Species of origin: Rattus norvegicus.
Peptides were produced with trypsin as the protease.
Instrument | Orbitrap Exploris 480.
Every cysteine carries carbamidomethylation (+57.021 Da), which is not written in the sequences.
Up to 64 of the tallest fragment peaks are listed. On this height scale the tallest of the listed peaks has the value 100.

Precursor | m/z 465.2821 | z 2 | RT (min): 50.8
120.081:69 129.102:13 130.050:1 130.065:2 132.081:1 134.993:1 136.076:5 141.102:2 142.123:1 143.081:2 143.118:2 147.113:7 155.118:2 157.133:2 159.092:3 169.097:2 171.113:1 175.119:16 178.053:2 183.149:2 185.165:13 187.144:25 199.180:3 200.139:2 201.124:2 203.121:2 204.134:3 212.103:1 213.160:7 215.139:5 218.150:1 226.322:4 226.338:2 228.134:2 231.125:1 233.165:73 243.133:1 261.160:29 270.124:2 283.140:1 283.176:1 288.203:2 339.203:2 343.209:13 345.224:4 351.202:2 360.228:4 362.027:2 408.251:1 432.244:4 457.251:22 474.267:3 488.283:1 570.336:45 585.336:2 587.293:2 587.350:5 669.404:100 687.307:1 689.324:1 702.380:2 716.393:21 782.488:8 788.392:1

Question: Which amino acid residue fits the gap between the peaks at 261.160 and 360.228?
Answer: Peak-to-peak difference 99.068; matches valine (V), residue mass 99.068.

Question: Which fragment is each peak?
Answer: 175.119 -> y1; 343.209 -> y3; 457.251 -> y4; 570.336 -> y5; 669.404 -> y6; 782.488 -> y7; 261.160 -> b2; 360.228 -> b3; 587.350 -> b5; 233.165 -> a2; 141.102 -> int PA-CO; 169.097 -> int PA; 185.165 -> int IV-CO; 200.139 -> int LN-CO; 212.103 -> int NP; 213.160 -> int IV; 228.134 -> int LN; 283.140 -> int NPA; 120.081 -> immonium F

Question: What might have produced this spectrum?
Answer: FIVLNPAR
Match confidence: almost certain

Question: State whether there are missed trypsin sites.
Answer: None.

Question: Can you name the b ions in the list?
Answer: b2, b3 and b5.